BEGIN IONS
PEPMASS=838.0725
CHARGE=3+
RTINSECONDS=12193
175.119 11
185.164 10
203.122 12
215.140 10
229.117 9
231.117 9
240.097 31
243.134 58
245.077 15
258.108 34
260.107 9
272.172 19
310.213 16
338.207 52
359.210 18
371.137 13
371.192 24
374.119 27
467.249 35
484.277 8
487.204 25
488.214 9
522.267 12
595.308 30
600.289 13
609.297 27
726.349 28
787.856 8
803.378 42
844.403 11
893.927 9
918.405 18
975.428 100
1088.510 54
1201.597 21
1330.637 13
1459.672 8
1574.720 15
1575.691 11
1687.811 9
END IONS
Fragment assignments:
175.119 y1
272.172 y2
522.267 y4
609.297 y5
803.378 y7
918.405 y8
975.428 y9
488.214 y9^2
1088.510 y10
1201.597 y11
1330.637 y12
1459.672 y13
1574.720 y14
787.856 y14^2
844.403 y15^2
893.927 y16^2
338.207 b3
467.249 b4
595.308 b5
726.349 b6
310.213 a3
203.122 int(MV-CO)
215.140 int(LE-CO)
229.117 int(ID)
231.117 int(MV)
240.097 int(EQ-H2O)
243.134 int(LE)
245.077 int(DE)
258.108 int(EQ)
260.107 int(QM)
371.192 int(LEQ)
374.119 int(DEE)
484.277 int(LLEQ)
487.204 int(IDEE)
Top candidate: (-17.03)-QLLEQMVIDEELLGDGHSYSPR
Reliability: 0.99
Theoretical neutral mass: 2511.1952 Da; Matched intensity: 92%; Cleavages seen: 17 of 21; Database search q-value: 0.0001; Measured neutral mass: 2511.196 Da; Residues the ladder does not order: Q1-L3, G16-H17, Y19-S20

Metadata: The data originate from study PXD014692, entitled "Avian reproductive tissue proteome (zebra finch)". The sample under study is from Taeniopygia guttata. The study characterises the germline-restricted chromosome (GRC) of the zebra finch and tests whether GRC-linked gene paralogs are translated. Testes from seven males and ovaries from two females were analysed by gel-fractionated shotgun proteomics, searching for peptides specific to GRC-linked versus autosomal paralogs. Sample conditions: run type: fraction series; extract: RIPA buffer protein extract, SDS-PAGE in-gel tryptic digest. Digestion enzyme: trypsin. Setup: Q Exactive, HCD.